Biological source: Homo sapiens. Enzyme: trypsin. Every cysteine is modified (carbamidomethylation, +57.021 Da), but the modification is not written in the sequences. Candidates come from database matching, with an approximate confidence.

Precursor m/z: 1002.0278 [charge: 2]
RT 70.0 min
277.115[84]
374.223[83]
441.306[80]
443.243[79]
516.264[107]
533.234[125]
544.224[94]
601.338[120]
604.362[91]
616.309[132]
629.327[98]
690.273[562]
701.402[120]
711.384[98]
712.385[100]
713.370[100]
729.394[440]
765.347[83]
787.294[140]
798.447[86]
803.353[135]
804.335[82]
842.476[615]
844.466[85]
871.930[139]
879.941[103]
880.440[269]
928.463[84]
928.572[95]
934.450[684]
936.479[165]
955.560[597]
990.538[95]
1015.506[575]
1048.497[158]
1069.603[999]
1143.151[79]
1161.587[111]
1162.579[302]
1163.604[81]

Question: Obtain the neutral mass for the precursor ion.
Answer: 2002.041 Da, the result of (m/z minus 1.00728) times 2.

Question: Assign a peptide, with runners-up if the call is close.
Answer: THLYTLILNPDNSFEIL (confidence 99%)

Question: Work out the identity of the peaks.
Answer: 934.450: y8; 1048.497: y9; 1161.587: y10; 616.309: b5; 729.394: b6; 842.476: b7; 955.560: b8; 1069.603: b9; 879.941: b15++; 936.479: b16++; 711.384: b6-H2O; 701.402: a6; 441.306: internal-TLIL; 690.273: internal-PDNSFE

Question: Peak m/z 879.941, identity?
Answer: The signal at m/z 879.941 is annotated b15++: the first 15 residues (THLYTLILNPDNSFE), charge 2+.

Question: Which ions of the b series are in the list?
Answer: b5, b6, b7, b8, b9, b15 and b16.